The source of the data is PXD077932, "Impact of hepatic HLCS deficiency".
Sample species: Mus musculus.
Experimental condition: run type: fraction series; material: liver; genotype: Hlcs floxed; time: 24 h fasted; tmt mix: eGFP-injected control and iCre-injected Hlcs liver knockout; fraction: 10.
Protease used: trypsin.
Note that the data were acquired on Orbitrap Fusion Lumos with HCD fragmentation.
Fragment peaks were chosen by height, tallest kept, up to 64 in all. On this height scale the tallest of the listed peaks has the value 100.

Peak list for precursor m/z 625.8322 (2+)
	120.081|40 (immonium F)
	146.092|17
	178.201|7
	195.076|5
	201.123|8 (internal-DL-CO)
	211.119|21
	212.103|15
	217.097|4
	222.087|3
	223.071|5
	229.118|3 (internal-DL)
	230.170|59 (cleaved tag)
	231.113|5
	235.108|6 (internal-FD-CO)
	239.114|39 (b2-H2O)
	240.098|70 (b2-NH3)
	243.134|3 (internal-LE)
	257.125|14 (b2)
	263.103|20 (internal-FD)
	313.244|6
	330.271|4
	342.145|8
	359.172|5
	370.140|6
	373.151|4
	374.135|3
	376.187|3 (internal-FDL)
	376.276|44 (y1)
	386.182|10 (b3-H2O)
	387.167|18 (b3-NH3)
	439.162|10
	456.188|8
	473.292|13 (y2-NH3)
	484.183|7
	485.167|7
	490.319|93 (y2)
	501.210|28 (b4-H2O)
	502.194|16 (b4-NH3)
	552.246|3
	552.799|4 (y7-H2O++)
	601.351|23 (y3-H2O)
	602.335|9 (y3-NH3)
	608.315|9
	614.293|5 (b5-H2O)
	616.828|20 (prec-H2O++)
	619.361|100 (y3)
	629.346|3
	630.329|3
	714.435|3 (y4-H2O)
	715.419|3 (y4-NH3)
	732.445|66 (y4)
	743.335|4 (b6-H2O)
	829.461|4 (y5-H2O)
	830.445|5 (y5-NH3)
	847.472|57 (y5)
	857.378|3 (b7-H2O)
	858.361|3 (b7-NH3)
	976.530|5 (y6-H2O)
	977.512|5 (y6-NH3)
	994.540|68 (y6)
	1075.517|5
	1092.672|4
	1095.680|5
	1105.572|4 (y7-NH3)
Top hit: QQFDLENK(+229.16) (confident)
Elemental formula: C52[13C]4H88N13[15N]O18
Monoisotopic mass: 1249.6506 Da
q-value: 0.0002
From protein: Phosphoglucomutase-1 (Pgm1, Q9D0F9)
Observed mass: 1249.650 Da
Residues whose order the peaks leave open: none